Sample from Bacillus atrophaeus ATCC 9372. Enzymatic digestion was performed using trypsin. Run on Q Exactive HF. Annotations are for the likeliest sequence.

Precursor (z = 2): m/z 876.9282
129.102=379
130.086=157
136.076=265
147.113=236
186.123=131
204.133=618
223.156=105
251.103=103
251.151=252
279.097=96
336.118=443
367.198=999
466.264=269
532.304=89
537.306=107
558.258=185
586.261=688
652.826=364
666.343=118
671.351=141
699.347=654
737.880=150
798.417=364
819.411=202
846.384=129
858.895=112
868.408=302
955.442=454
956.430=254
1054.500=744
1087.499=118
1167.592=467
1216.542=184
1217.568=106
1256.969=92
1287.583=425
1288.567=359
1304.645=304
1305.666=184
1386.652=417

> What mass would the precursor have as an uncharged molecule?
The calculation (m/z − 1.00728) × 2 returns 1751.842 Da.

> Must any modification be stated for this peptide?
None.

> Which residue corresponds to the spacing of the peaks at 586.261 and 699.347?
Difference 113.086, in line with leucine or isoleucine (L/I) (residue mass 113.084).

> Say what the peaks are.
367.198 y3; 1054.500 y10; 586.261 b5; 699.347 b6; 204.133 y2; 1167.592 y11; 955.442 y9; 336.118 b3; 1287.583 b12; 1386.652 b13; 129.102 y1-H2O; 652.826 y12^2+; 798.417 b7; 1304.645 y12; 868.408 y8; 466.264 y4; 136.076 Y immonium; 251.151 int LH; 147.113 y1; 819.411 y15^2+; 1216.542 b11; 130.086 y1-NH3; 737.880 y14^2+; 671.351 a6; 186.123 y2-H2O; 1087.499 b10; 666.343 y6; 537.306 y5; 223.156 int LH-CO; 251.103 a2; 279.097 b2

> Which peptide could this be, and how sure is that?
1) DYGLHIVSSDEAVYGK (confidence 0.99)

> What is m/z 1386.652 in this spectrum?
m/z 1386.652 is identified as b13, representing the first 13 residues (DYGLHIVSSDEAV), charge 1+.

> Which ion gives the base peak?
The ion y3 gives the peak at m/z 367.198; it corresponds to the last 3 residues (YGK), charge 1+.

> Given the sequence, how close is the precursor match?
m/z (calc) = 876.9256; error = +3.0 ppm.

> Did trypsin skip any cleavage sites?
Zero missed sites.